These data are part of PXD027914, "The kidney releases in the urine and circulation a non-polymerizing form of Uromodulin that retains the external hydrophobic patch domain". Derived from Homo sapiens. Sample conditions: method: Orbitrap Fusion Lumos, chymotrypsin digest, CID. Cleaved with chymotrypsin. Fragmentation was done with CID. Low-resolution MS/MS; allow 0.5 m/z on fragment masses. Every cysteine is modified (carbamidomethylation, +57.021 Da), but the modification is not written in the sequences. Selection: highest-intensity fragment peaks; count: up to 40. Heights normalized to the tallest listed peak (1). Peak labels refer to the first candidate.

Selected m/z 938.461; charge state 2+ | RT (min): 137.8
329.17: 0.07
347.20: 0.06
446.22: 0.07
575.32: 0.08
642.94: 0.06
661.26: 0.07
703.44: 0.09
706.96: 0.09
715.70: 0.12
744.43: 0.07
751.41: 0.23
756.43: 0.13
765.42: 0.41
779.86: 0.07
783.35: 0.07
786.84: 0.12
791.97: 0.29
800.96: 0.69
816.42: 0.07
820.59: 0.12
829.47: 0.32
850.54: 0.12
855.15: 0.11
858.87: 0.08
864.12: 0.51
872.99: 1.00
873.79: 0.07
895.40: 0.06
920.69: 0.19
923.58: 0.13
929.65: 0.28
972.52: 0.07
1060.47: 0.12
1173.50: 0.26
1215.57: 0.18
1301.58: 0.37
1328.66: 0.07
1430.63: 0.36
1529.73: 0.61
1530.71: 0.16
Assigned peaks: 347.20 [y4] | 446.22 [y5] | 575.32 [y6] | 703.44 [y7] | 816.42 [y8] | 972.52 [y9] | 1215.57 [y11] | 1328.66 [y12] | 895.40 [y16²⁺] | 661.26 [b6] | 1060.47 [b9] | 1173.50 [b10] | 1301.58 [b11] | 1430.63 [b12] | 1529.73 [b13] | 800.96 [b14²⁺] | 872.99 [b16²⁺] | 329.17 [y4-H2O] | 706.96 [b12-H2O²⁺] | 791.97 [b14-H2O²⁺] | 820.59 [y15-H2O²⁺ or b15-H2O²⁺] | 829.47 [y15²⁺ or b15²⁺] | 929.65 [precursor-H2O²⁺] | 1530.71 [b13 13C]
Sequences that fit: {"SMEEAINERIQEVAGSL": "99%"}
Calculated mass: 1874.9044 Da
Bond coverage: 11 of 16